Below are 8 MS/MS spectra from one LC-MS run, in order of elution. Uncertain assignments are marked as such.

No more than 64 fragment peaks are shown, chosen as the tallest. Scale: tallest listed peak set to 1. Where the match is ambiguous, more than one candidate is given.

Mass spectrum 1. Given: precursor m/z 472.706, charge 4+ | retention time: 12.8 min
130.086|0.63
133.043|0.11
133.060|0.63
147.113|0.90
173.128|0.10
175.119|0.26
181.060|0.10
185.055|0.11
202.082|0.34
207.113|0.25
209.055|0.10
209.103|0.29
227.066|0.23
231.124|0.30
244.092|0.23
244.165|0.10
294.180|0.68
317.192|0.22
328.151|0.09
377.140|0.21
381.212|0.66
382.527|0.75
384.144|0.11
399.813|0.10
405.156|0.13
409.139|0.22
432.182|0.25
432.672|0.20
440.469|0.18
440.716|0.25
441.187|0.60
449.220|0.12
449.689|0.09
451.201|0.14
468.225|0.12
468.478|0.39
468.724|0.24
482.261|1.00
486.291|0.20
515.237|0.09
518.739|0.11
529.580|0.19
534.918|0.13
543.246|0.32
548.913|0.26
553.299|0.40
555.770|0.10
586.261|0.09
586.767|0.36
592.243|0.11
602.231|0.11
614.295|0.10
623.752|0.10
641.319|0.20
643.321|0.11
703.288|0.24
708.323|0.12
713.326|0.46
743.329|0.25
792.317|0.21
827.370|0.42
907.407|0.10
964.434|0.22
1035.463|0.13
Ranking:
- DQDNDKHAHNC(+57.02)ATSFK: 75%
Labelled peaks: 130.09 is y1-NH3, 133.04 is Imm-C(cam), 147.11 is y1, 209.10 is internal-HA, 227.07 is b2-NH3, 244.09 is b2, 294.18 is y2, 381.21 is y3, 482.26 is y4, 548.91 is y14^3+, 553.30 is y5, 586.77 is y10^2+, 708.32 is y12^2+, 713.33 is y6, 827.37 is y7, 964.43 is y8, 1035.46 is y9

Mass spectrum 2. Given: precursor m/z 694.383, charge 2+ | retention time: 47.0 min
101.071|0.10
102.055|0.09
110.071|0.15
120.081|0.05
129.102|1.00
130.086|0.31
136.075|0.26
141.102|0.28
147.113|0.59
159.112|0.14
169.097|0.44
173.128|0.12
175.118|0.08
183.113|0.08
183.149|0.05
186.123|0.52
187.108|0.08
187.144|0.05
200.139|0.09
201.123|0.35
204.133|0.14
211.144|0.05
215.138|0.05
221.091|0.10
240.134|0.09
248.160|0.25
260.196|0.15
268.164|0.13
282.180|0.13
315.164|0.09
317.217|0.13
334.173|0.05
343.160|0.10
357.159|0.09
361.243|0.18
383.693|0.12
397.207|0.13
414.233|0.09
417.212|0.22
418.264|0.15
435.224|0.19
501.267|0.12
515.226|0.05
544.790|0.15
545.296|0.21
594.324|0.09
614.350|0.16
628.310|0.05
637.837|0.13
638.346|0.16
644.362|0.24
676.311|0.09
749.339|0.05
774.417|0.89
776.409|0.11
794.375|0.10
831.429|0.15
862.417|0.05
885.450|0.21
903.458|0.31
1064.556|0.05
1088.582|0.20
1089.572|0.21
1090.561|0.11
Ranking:
- ISVK(+57.02)EPMQTGIK: 75%
Labelled peaks: 101.07 is Imm-Q, 102.06 is Imm-E, 129.10 is y1-H2O, 130.09 is y1-NH3, 147.11 is y1, 173.13 is a2, 183.11 is b2-H2O, 201.12 is b2, 260.20 is y2, 282.18 is b3-H2O, 317.22 is y3, 357.16 is internal-PMQ, 414.23 is internal-VK(+57.02)E, 418.26 is y4, 501.27 is internal-SVK(+57.02)E, 515.23 is internal-PMQTG, 544.79 is y9^2+, 594.32 is y10^2+, 614.35 is b5, 628.31 is internal-PMQTGI, 637.84 is y11^2+, 774.42 is y7, 885.45 is y8-H2O, 903.46 is y8, 1088.58 is y9

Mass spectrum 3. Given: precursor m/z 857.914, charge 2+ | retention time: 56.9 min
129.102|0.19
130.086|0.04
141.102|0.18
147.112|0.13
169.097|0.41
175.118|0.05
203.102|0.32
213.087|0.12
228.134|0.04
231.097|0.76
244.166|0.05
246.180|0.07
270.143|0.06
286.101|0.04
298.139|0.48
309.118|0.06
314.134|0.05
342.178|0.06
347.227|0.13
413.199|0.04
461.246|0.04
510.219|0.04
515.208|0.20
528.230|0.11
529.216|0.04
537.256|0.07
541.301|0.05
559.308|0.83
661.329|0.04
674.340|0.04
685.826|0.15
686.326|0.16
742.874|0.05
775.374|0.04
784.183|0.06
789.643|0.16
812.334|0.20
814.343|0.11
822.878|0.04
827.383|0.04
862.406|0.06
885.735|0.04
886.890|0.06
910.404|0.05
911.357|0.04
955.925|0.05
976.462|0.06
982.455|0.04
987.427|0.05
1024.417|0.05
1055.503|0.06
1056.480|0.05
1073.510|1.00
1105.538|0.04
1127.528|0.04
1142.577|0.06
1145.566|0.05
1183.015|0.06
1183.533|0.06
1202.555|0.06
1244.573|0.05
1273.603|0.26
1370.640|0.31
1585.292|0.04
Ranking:
- TEIPAEPNSTDPDTVK at M+1: 99%
Modified residues: none
Explained intensity: 75%
Bonds covered: 13 of 15
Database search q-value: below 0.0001
Labelled peaks: 129.10 is y1-H2O, 130.09 is y1-NH3, 141.10 is internal-PA-CO, 147.11 is y1, 169.10 is internal-PA, 203.10 is a2, 213.09 is b2-H2O, 231.10 is b2, 246.18 is y2, 298.14 is internal-PAE, 314.13 is internal-TDP, 347.23 is y3, 413.20 is internal-PDTV, 515.21 is internal-PNSTD, 537.26 is y10^2+, 541.30 is y5-H2O, 559.31 is y5, 674.34 is y6, 685.83 is y13^2+, 686.33 is y13^2+ iso1, 775.37 is y7, 862.41 is y8, 976.46 is y9, 1055.50 is y10-H2O, 1056.48 is y10-NH3, 1073.51 is y10, 1202.56 is y11, 1273.60 is y12, 1370.64 is y13

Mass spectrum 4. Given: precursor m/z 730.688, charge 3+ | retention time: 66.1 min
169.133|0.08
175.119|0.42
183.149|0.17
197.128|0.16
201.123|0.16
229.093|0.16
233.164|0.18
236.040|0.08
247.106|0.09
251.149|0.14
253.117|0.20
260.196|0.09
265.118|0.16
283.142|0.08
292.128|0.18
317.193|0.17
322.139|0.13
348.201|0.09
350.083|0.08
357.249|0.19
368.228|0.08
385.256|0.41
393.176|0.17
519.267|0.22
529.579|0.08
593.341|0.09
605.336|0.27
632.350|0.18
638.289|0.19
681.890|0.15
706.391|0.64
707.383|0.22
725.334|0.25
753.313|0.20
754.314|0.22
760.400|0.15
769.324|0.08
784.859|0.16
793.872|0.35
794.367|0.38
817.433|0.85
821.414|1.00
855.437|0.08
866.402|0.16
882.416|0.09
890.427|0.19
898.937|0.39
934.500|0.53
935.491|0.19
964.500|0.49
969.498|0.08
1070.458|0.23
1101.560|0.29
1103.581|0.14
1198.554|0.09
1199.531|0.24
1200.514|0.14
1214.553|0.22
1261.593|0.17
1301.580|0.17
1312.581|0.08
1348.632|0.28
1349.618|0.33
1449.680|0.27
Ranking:
- AGYTPLHTSC(+57.02)HFGQINMVR at M+1: 99%
Modified residues: carbamidomethylation on C10
Explained intensity: 41%
Bonds covered: 13 of 18
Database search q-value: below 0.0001
Labelled peaks: 175.12 is y1, 292.13 is b3, 322.14 is internal-GYT, 348.20 is internal-PLH, 393.18 is b4, 519.27 is y4, 632.35 is y5, 725.33 is y12^2+, 760.40 is y6, 784.86 is y13-H2O^2+, 793.87 is y13^2+, 794.37 is y13^2+ iso1, 817.43 is y7, 890.43 is y15-NH3^2+, 898.94 is y15^2+, 964.50 is y8, 1070.46 is b10-H2O, 1101.56 is y9, 1261.59 is y10, 1348.63 is y11, 1449.68 is y12

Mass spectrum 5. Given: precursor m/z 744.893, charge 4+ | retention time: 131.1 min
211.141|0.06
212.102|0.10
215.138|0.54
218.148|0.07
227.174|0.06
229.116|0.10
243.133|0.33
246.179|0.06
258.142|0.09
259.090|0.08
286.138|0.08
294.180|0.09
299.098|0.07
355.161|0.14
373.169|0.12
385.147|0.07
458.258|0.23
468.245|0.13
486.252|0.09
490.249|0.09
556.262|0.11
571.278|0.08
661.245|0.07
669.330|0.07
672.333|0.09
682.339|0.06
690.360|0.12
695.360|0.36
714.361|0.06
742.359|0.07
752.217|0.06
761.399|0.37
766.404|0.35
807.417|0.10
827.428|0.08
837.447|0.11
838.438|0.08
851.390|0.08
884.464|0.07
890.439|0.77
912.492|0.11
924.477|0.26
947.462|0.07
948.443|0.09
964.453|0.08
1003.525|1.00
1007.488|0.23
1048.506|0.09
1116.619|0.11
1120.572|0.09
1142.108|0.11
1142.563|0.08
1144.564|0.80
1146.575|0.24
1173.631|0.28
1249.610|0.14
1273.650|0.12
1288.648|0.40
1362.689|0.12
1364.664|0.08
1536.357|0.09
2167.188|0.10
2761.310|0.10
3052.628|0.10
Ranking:
- LENSLHPTVEEILEVKPVFETYNFK at M+1: 90%
Modified residues: none
Explained intensity: 30%
Bonds covered: 11 of 24
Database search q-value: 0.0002
Labelled peaks: 215.14 is a2, 243.13 is b2, 294.18 is y2, 556.26 is internal-PTVEE, 571.28 is y4, 672.33 is y5, 695.36 is y17^3+, 761.40 is y19^3+, 948.44 is y7, 1120.57 is b10, 1144.56 is y9, 1249.61 is b11, 1362.69 is b12

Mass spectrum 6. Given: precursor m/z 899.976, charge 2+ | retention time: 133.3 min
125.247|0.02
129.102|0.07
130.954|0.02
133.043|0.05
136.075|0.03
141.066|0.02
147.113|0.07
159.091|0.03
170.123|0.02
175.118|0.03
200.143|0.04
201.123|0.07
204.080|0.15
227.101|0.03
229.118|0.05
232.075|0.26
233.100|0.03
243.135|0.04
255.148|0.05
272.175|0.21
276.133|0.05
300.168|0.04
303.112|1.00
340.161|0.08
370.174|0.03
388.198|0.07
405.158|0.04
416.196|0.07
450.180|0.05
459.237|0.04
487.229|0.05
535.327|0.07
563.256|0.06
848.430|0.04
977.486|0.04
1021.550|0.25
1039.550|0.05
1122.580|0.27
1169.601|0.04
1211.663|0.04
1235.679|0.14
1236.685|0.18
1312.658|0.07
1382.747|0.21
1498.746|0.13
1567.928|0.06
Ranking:
- C(+57.02)AAIFITPNQFFQLK at M+1: 99%
Modified residues: carbamidomethylation on C1
Explained intensity: 60%
Bonds covered: 7 of 14
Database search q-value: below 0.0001
Labelled peaks: 129.10 is y1-H2O, 133.04 is a1, 147.11 is y1, 204.08 is a2, 232.08 is b2, 276.13 is internal-QF, 303.11 is b3, 340.16 is internal-PNQ, 416.20 is b4, 487.23 is internal-PNQF, 535.33 is y4, 1021.55 is y8, 1235.68 is y10, 1236.69 is y10 iso1, 1382.75 is y11

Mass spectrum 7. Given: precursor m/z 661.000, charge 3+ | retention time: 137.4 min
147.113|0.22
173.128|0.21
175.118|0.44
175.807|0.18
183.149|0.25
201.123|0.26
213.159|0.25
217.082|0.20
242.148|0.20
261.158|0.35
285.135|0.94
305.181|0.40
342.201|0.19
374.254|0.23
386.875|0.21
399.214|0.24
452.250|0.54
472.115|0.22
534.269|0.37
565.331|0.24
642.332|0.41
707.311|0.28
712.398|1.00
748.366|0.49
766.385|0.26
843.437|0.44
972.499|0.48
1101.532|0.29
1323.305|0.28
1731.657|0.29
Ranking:
- FHPSPLSLEEMFLFGTK at M+1: 99%
Modified residues: none
Explained intensity: 63%
Bonds covered: 10 of 16
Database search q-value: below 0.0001
Labelled peaks: 147.11 is y1, 173.13 is internal-LS-CO, 201.12 is internal-LS, 261.16 is internal-FL, 285.14 is b2, 305.18 is y3, 452.25 is y4, 565.33 is y5, 642.33 is y11-H2O^2+, 712.40 is y6, 748.37 is b7-H2O, 766.39 is b7, 843.44 is y7, 972.50 is y8, 1101.53 is y9

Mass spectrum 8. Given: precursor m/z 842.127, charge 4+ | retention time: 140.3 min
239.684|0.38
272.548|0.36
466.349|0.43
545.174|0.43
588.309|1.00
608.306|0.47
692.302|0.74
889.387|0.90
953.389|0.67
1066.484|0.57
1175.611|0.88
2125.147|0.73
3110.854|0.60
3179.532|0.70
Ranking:
- GLGTFSLNEDALKDEYDDLSDLNM(+15.99)EQMER at M+1: 55%
Labelled peaks: 692.30 is y5, 889.39 is y7-CH4SO, 953.39 is y7, 1066.48 is y8

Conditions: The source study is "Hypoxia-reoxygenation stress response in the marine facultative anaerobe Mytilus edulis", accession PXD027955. Organism(s): Mytilus edulis. Conditions of this sample: material: digestive gland mitochondria; extract: phosphoprotein enrichment; treatment: hypoxia-reoxygenation (10 min anoxia, 15 min reoxygenation). Proteolysis was carried out with trypsin. Spectra were acquired on Q Exactive.